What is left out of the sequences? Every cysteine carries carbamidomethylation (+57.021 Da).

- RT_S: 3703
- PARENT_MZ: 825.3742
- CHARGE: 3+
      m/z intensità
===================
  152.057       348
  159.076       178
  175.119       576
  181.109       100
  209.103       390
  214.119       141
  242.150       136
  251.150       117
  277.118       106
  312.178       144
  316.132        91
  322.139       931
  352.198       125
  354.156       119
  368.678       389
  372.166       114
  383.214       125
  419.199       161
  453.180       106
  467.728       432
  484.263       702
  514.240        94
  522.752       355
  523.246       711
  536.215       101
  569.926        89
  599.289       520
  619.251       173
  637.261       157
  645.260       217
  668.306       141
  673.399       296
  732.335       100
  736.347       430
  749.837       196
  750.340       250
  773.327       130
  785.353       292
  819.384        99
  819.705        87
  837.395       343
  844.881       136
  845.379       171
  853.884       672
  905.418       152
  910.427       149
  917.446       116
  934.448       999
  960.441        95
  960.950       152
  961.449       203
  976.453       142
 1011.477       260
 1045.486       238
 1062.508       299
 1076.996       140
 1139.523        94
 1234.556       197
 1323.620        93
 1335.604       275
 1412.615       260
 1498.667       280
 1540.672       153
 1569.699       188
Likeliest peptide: TGYMTTIHAYTGDQPTHDTAHR, confident
Molecular formula: C105H156N32O36S
Calculated monoisotopic mass: 2473.1081 Da
Error: -2.9 ppm
Share of listed intensity explained: 85%
Bonds covered: 19 of 21
Source protein: Glyceraldehyde-3-phosphate dehydrogenase (gap-1, Q5LVK0)
Residues: 171-192
Species: Ruegeria pomeroyi
Measured neutral mass: 2473.101 Da
Peak annotations:
- y1, 175.12
- y2, 312.18
- y3, 383.21
- y4, 484.26
- y5, 599.29
- y6, 736.35
- y6++, 368.68
- y7, 837.40
- y7++, 419.20
- y8, 934.45
- y8++, 467.73
- y9, 1062.51
- y11, 1234.56
- y12, 1335.60
- y12++, 668.31
- y13, 1498.67
- y13++, 749.84
- y14, 1569.70
- y14++, 785.35
- y15++, 853.88
- y16++, 910.43
- y17++, 960.95
- y18++, 1011.48
- y19++, 1077.00
- b2, 159.08
- b3, 322.14
- b4, 453.18
- b8, 905.42
- b9, 976.45
- b10, 1139.52
- b13, 1412.62
- b14, 1540.67
- y9-NH3, 1045.49
- y9-H2O++, 522.75
- y9-NH3++, 523.25
- y15-H2O++, 844.88
- y15-NH3++, 845.38
- b5-H2O, 536.22
- b6-H2O, 637.26
- prec-NH3+++, 819.71
- internal HA-CO, 181.11
- internal HA, 209.10
- internal IH, 251.15
- internal TIH, 352.20
- internal HAY, 372.17
- y13++ 13C, 750.34
- y17++ 13C, 961.45

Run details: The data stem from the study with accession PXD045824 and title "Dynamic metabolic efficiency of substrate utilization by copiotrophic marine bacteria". The study's record names Alteromonas macleodii and Ruegeria pomeroyi DSS-3. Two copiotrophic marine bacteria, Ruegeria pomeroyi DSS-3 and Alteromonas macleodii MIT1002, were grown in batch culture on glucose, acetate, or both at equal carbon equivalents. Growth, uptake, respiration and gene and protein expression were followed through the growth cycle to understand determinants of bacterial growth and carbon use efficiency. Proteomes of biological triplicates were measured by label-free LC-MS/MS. Proteins were proteolysed with trypsin. Spectrometer: Orbitrap Fusion.